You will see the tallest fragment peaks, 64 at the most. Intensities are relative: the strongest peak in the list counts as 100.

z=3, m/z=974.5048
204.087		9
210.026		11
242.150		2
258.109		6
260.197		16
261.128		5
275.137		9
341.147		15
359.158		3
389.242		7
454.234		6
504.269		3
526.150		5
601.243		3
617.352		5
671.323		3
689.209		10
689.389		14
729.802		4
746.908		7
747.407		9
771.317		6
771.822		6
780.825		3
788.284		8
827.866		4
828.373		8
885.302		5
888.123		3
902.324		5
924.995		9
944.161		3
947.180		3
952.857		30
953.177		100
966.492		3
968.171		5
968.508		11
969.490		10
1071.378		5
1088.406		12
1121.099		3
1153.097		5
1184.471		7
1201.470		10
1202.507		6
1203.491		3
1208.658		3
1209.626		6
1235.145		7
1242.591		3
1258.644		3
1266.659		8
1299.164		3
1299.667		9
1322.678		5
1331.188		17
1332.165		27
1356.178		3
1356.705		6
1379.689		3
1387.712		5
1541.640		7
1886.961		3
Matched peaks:
y2: 260.20
b2: 261.13
y3: 389.24
y4: 504.27
y5: 617.35
y12^2+: 689.39
y13^2+: 746.91
y13^2+ M+1: 747.41
b8-17: 828.37
y16^2+: 925.00
precursor-64^3+: 953.18
precursor-18^3+: 968.51
b21^2+: 1153.10
y21^2+: 1208.66
b22^2+: 1209.63
b23-17^2+: 1258.64
y24-17^2+: 1322.68
y24^2+: 1331.19
b25-17^2+: 1379.69
Call: IM[+15.9949]GTSPLQ[+0.9840]IDRAEDRSIFSAVLDELK 0.80
Observed mass: 2920.493 Da

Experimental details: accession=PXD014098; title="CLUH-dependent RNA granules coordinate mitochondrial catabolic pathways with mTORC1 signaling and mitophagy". The sample was prepared from Mus musculus. Conditions of this sample: material: primary hepatocytes; genotype: liver-specific Cluh knockout. Digestion was done with trypsin. The instrument in this experiment was Q Exactive; ions were fragmented by HCD.